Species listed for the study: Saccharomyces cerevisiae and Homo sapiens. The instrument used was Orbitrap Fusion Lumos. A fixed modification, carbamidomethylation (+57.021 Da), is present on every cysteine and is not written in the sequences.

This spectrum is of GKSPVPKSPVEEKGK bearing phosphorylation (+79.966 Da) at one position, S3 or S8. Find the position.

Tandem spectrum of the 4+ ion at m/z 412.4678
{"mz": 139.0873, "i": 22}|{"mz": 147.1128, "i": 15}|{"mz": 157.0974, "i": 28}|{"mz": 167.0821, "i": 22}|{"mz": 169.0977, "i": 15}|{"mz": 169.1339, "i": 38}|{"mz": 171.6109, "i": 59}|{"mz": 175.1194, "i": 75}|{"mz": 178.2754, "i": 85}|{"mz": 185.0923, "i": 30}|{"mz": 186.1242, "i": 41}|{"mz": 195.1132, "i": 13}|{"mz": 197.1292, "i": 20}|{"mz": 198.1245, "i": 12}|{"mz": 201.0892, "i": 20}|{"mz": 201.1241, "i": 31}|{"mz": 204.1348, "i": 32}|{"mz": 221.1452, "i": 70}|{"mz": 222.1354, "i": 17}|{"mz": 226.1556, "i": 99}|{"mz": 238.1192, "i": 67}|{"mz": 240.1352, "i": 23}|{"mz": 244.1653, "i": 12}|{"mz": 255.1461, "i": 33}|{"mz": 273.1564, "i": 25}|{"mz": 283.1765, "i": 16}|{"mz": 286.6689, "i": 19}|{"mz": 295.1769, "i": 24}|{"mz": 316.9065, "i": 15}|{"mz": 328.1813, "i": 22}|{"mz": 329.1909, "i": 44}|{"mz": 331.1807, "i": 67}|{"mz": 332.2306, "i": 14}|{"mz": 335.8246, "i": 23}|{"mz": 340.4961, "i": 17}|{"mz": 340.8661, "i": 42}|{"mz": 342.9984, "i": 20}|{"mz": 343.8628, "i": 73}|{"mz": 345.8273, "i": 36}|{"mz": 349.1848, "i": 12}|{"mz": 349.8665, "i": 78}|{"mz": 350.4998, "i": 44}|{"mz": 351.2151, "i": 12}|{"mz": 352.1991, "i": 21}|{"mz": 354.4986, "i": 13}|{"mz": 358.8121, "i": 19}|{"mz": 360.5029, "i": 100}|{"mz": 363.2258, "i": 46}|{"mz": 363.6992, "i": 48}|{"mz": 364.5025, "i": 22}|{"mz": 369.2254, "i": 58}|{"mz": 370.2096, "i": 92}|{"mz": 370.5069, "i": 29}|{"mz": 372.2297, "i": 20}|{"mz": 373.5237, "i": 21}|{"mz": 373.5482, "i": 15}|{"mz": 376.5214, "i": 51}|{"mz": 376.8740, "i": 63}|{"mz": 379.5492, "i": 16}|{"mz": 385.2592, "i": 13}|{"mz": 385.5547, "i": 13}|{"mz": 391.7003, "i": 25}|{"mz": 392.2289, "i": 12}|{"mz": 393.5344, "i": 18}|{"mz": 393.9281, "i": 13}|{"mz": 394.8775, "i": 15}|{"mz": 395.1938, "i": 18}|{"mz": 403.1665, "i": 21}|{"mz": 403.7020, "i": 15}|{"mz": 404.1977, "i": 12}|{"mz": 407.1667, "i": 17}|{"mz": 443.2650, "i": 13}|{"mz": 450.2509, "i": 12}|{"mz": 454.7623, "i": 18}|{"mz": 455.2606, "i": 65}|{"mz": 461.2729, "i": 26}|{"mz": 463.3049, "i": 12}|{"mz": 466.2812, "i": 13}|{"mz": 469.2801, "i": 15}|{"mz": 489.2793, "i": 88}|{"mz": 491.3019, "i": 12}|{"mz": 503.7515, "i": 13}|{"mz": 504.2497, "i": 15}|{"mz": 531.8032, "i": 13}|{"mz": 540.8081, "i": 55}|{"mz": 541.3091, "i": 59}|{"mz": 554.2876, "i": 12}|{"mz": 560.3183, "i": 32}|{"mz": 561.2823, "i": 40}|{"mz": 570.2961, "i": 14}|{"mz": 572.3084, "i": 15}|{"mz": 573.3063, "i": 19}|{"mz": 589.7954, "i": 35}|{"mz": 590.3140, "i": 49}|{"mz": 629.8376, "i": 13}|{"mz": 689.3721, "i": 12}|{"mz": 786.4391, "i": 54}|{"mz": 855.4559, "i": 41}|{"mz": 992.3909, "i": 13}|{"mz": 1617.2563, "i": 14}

Agreement with b3 at 273.1564, b4 at 370.2096 and y10^2 at 589.7954 is found for S8 but not for S3. The peptide is GKSPVPKS(+79.97)PVEEKGK; the site is S8.

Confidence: near certain
Annotated peaks:
| m/z | ion |
|---|---|
| 370.2096 | b4 |
| 541.3091 | y10-H3PO4^2+i |
| 540.8081 | y10-H3PO4^2 |
| 786.4391 | y7 |
| 590.3140 | y5 |
| 855.4559 | y8-H3PO4 |
| 186.1242 | b2 |
| 589.7954 | y10^2 |
| 255.1461 | b3-H2O |
| 204.1348 | y2 |
| 461.2729 | y4 |
| 273.1564 | b3 |
| 352.1991 | b4-H2O |
| 393.5344 | y10^3 |
| 222.1354 | y4-H2O^2 |
| 169.0977 | b2-NH3 |
| 469.2801 | b5 |
| 572.3084 | y5-H2O |
| 147.1128 | y1 |
| 332.2306 | y3 |
| 443.2650 | y4-H2O |